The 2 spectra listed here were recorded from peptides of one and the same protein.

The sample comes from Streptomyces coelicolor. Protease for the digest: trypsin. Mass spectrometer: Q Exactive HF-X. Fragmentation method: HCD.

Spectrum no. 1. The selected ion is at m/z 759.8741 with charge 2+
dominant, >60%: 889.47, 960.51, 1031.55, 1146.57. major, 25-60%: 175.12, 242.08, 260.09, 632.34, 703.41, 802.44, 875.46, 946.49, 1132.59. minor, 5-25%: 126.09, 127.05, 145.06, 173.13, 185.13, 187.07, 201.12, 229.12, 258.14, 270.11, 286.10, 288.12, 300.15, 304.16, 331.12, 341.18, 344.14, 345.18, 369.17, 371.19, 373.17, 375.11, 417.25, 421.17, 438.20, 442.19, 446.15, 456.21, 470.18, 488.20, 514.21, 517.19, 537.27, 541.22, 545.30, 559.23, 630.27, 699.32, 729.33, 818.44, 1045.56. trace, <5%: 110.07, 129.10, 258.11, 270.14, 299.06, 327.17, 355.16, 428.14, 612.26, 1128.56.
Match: GSDLDAASK(ac)SQLER
Confidence: 0.99
Labelled peaks: 175.12 [y1], 304.16 [y2], 417.25 [y3], 545.30 [y4], 632.34 [y5], 802.44 [y6], 889.47 [y7], 960.51 [y8], 1031.55 [y9], 1146.57 [y10], 145.06 [b2], 260.09 [b3], 373.17 [b4], 488.20 [b5], 559.23 [b6], 630.27 [b7], 1128.56 [y10-H2O], 127.05 [b2-H2O], 242.08 [b3-H2O], 355.16 [b4-H2O], 470.18 [b5-H2O], 541.22 [b6-H2O], 612.26 [b7-H2O], 187.07 [int. DA], 201.12 [int. DL-CO], 229.12 [int. DL], 300.15 [int. LDA], 344.14 [int. DLD], 371.19 [int. QLE], 126.09 [imm. K(ac)-NH3]

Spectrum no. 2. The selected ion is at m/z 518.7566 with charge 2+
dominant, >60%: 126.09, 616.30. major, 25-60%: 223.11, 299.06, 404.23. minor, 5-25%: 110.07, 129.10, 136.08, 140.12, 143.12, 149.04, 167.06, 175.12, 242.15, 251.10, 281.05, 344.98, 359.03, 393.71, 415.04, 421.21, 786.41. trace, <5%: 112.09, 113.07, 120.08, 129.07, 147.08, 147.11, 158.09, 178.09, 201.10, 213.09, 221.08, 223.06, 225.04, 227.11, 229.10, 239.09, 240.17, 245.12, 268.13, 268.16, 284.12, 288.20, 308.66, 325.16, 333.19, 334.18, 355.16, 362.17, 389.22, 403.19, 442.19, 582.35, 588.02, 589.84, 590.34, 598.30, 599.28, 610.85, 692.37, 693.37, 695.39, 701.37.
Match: SYK(ac)PDAASR
Confidence: 0.99
Labelled peaks: 175.12 [y1], 333.19 [y3], 404.23 [y4], 616.30 [y6], 308.66 [y6 2+], 786.41 [y7], 393.71 [y7 2+], 251.10 [b2], 421.21 [b3], 158.09 [y1-NH3], 245.12 [y2-NH3], 598.30 [y6-H2O], 599.28 [y6-NH3], 403.19 [b3-H2O], 223.11 [a2], 213.09 [int. PD], 240.17 [int. K(ac)P-CO], 268.16 [int. K(ac)P], 284.12 [int. PDA], 334.18 [int. YK(ac)], 355.16 [int. PDAA], 442.19 [int. PDAAS], 112.09 [imm. R-NH3], 126.09 [imm. K(ac)-NH3], 136.08 [imm. Y], 143.12 [imm. K(ac)]

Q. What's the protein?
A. ATP synthase subunit alpha (atpA, Q9K4D5).

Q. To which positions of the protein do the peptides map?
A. SYKPDAASR (21-29), GSDLDAASKSQLER (411-424).

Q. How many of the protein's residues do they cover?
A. Coverage = 23/529 residues = 4%.